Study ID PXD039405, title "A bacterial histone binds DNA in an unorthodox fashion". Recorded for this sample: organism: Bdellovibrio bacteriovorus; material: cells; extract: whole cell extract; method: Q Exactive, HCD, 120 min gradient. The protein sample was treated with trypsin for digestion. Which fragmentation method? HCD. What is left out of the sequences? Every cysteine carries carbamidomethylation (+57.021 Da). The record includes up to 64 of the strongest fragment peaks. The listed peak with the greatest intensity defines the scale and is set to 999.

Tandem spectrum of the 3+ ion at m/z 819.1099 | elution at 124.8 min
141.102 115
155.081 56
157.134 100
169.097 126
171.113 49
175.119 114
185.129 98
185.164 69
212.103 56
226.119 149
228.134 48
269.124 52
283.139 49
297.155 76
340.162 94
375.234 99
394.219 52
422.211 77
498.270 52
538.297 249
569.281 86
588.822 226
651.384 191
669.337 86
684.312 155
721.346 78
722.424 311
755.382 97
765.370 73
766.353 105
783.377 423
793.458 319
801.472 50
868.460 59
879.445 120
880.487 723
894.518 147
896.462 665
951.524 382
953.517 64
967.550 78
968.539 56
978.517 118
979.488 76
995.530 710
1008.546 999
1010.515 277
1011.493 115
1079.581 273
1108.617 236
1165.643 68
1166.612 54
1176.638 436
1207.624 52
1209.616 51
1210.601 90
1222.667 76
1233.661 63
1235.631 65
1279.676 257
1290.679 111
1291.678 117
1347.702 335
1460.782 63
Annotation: 141.102 -> int(PA-CO), 155.081 -> int(GP), 157.134 -> int(AI-CO), 169.097 -> int(PA), 171.113 -> int(LG), 175.119 -> y1+, 185.129 -> int(AI), 212.103 -> int(GGP), 226.119 -> int(GPA), 228.134 -> b2+, 269.124 -> int(GGGP), 283.139 -> int(GGPA), 297.155 -> int(PAGA), 375.234 -> y3+, 394.219 -> a4+, 422.211 -> b4+, 498.270 -> b9++, 538.297 -> y4+, 569.281 -> b5+, 588.822 -> y12++, 651.384 -> y5+, 684.312 -> b6+, 722.424 -> y6+, 755.382 -> a7+, 765.370 -> b7-H2O+, 766.353 -> b7-NH3+, 783.377 -> b7+, 793.458 -> y7+, 879.445 -> b8-NH3+, 880.487 -> y8+, 896.462 -> b8+, 951.524 -> y9+, 995.530 -> b9+, 1008.546 -> y10+, 1079.581 -> y11+, 1108.617 -> b10+, 1165.643 -> b11+, 1176.638 -> y12+, 1222.667 -> b12+, 1233.661 -> y13+, 1279.676 -> b13+, 1290.679 -> y14+, 1291.678 -> y14+ 13C, 1347.702 -> y15+, 1460.782 -> y16+
Candidate: NLGHFDVLVIGGGPAGASAAIYTVR (0.99)
Modifications: none
Molecular formula: C111H175N31O32
Calculated mass: 2454.3019 Da
Bond coverage: 21 of 24
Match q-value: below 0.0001
Neutral mass: 2454.308 Da
Order taken from the database: N1-L2, G3-H4, T23-V24